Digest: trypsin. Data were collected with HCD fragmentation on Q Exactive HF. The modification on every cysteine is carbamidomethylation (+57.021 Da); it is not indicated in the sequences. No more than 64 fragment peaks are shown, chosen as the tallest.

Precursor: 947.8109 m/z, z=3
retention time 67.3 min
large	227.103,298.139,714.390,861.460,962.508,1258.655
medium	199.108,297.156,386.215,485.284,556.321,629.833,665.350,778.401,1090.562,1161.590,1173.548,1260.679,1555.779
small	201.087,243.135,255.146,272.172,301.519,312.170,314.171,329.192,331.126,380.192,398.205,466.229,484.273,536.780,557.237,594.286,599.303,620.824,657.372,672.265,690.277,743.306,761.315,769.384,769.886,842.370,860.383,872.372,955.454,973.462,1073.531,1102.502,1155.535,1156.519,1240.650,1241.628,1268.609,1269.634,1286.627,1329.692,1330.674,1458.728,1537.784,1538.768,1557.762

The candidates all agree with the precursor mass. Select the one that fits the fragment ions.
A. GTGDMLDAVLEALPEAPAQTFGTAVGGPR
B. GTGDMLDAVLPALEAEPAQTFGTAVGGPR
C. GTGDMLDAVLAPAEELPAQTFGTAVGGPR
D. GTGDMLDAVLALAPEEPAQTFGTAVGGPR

A fits best.

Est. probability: 99%
Assigned peaks: y13 (1258.655) | int(PE) (227.103) | y8 (714.390) | y9 (861.460) | int(PEA) (298.139) | y10 (962.508) | int(PAQ) (297.156) | y4 (386.215) | y16 (1555.779) | y11 (1090.562) | y5 (485.284) | int(PE-CO) (199.108) | y16^2 (778.401) | y13^2 (629.833) | b12 (1173.548) | y6 (556.321) | y14^2 (665.350) | b9-H2O (842.370) | y13-H2O (1240.650) | y14 (1329.692) | y7 (657.372) | y13-NH3 (1241.628) | b9 (860.383) | b13 (1286.627) | y11-NH3 (1073.531) | int(PAQT) (398.205) | y13-H2O^2 (620.824) | y3 (329.192) | int(LEA) (314.171) | b8-H2O (743.306) | b12-H2O (1155.535) | int(LE) (243.135) | b8 (761.315) | int(PEAPAQ) (594.286) | y16-NH3^2 (769.886) | y11-H2O^2 (536.780) | b13-H2O (1268.609) | b11 (1102.502) | b10 (973.462) | b10-H2O (955.454) | int(PEAPA) (466.229) | y16-H2O (1537.784) | b6-H2O (557.237) | b7-H2O (672.265) | b7 (690.277) | b4 (331.126) | y2 (272.172) | y2-NH3 (255.146) | y3-NH3 (312.170) | y16-NH3 (1538.768) | int(EA) (201.087) | y15 (1458.728)